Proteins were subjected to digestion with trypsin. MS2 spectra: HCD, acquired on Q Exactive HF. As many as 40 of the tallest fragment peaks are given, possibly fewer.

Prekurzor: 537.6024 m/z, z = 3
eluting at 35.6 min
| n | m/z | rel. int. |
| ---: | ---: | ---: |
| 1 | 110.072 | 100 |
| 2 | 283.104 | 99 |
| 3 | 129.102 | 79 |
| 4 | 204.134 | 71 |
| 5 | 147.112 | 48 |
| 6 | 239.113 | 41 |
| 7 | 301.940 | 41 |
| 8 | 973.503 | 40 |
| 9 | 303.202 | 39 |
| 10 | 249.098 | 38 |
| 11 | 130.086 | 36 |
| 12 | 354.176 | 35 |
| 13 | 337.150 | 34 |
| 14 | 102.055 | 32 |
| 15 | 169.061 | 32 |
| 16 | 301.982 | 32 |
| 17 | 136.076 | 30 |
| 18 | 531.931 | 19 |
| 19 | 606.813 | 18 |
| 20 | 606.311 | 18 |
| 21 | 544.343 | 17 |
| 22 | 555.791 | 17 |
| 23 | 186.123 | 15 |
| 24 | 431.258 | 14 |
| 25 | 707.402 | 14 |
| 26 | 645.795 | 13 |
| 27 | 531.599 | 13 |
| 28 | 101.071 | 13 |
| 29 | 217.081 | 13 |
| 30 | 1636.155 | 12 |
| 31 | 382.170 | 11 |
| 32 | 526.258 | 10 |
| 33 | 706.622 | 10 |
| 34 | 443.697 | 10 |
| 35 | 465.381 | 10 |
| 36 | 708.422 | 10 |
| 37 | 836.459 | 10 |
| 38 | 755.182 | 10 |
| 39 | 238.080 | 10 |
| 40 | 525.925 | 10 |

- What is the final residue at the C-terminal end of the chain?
  K, lysine.

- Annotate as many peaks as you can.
  y_1 +K = 147.112, y_2 +G = 204.134, y_3 +V = 303.202, y_4 +Q = 431.258, y_5 +I = 544.343, y_6 +Y = 707.402, y_7 +E = 836.459, y_8 +H = 973.503, y_9++ +H = 555.791, y_10++ +T = 606.311, y_1-H2O = 129.102, y_1-NH3 = 130.086, y_2-H2O = 186.123, b_2-H2O = 169.061, b_3-H2O = 283.104, b_4-H2O = 382.170, b_8-H2O++ = 443.697, b_11-H2O++ = 645.795, a_1 = 102.055, precursor-H2O+++ = 531.599, precursor-NH3+++ = 531.931, internal TH = 239.113, Q immonium = 101.071, H immonium = 110.072, Y immonium = 136.076, y_10++ M+1 = 606.813

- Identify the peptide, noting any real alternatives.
  EGNVTHHEYIQVGK
Est. probability: 99%

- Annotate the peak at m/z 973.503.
  The ion y_8 accounts for m/z 973.503: the last 8 residues (HEYIQVGK), charge 1+.

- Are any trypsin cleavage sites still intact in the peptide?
  Zero.

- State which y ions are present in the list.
  y1, y2, y3, y4, y5, y6, y7, y8, y9 and y10.

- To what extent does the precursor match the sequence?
  m/z calculated: 537.6022. Resulting error: +0.3 ppm.